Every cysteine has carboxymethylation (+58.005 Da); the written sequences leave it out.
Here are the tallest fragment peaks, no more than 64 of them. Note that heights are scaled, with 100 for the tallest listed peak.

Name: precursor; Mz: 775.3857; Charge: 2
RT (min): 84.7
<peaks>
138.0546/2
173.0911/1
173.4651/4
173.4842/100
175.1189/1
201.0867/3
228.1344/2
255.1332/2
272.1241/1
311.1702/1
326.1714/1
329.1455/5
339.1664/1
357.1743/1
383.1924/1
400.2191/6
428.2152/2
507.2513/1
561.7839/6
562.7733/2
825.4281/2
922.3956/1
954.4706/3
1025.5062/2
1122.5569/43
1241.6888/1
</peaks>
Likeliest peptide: AEAGVPAEFSIW[Oxidation]TR, leaning, 70%
Explained peaks:
a2 173.0911
y1 175.1189
b2 201.0867
int AGV 228.1344
b3 272.1241
b4 329.1455
int EAGV 357.1743
a5 400.2191
b5 428.2152
b6-H2O 507.2513
y9(2+) 561.7839
y6 825.4281
y7 954.4706
y8 1025.5062
y9 1122.5569

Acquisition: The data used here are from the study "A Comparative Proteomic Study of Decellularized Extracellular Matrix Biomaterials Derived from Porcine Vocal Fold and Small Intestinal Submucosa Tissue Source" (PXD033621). Material from Sus scrofa was analysed. Protease for the digest: trypsin. Acquired on Orbitrap Fusion.